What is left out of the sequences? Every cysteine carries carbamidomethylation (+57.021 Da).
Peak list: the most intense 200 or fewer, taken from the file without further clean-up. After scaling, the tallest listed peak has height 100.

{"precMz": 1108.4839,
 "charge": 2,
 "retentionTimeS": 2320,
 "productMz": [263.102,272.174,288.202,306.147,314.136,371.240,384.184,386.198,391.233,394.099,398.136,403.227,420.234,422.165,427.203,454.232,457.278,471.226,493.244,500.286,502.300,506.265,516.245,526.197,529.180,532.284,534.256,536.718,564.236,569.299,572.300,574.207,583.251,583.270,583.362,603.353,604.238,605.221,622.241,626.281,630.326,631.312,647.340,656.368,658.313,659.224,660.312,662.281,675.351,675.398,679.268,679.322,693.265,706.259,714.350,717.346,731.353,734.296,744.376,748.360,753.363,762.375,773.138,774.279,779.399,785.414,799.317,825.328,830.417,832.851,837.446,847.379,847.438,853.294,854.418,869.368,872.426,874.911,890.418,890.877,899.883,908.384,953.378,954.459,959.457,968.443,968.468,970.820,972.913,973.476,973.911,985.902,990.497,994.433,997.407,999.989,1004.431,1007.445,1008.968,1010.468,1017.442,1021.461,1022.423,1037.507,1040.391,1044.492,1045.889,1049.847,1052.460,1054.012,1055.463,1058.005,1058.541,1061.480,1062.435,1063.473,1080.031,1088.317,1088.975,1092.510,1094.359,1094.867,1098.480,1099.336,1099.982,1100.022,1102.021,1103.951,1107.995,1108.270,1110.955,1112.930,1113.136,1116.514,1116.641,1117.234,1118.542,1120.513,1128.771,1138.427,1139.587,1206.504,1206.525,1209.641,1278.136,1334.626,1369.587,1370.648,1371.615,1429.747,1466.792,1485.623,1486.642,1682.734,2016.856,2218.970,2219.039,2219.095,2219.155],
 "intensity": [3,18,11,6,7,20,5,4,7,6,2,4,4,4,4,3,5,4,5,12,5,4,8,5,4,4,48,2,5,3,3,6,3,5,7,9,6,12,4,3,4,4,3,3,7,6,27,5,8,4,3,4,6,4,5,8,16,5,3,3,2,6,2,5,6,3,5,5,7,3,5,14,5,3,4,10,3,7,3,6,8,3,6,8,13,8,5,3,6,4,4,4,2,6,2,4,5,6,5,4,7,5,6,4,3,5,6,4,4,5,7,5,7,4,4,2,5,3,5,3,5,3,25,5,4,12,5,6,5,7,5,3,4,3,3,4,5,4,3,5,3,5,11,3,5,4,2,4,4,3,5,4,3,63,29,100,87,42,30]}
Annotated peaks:
| m/z | ion |
|---|---|
| 272.174 | y2 +PR |
| 371.240 | y3 +V |
| 500.286 | y4 +E |
| 660.312 | y5 +C |
| 731.353 | y6 +A |
| 830.417 | y7 +V |
| 959.457 | y8 +Q[Deamidated] |
| 1206.525 | y10 +SC |
| 1369.587 | y11 +Y |
| 1682.734 | y14 +PTD |
| 972.913 | y16^2 +FD |
| 534.256 | b5 |
| 631.312 | b6 +P |
| 847.379 | b8 +TD |
| 1485.623 | b13 |
| 734.296 | y12-NH3^2 |
| 832.851 | y14-H2O^2 |
| 890.877 | y15-NH3^2 |
| 516.245 | b5-H2O |
| 714.350 | b7-H2O |
| 506.265 | a5 |
| 1099.982 | parent-NH3^2 |
| 306.147 | internal SAF |
| 314.136 | internal DPT |
Interpretation: ISAFDPTDYSCQ[Deamidated]VACEVPR (99%)
PTMs: deamidation on Q12 | Molecular formula: C94H142N24O34S2 | Precursor mass error: -1.3 ppm | Share of listed intensity explained: 25% | Precursor neutral mass: 2214.953 Da | Order not fixed by the main ion series: I1-A3, F4-D5, T7-D8, S10-C11, P18-R19

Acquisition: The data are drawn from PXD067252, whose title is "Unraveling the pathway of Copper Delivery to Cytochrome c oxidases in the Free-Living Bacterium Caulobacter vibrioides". This sample is of Caulobacter vibrioides NA1000 origin. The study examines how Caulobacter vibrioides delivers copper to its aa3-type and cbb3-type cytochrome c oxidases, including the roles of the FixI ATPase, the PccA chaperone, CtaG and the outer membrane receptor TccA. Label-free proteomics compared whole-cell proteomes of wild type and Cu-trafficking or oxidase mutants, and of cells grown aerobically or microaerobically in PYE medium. Conditions of this sample: strain: NA1000; material: whole cells. Protease for the digest: trypsin. For these measurements the instrument was timsTOF Pro.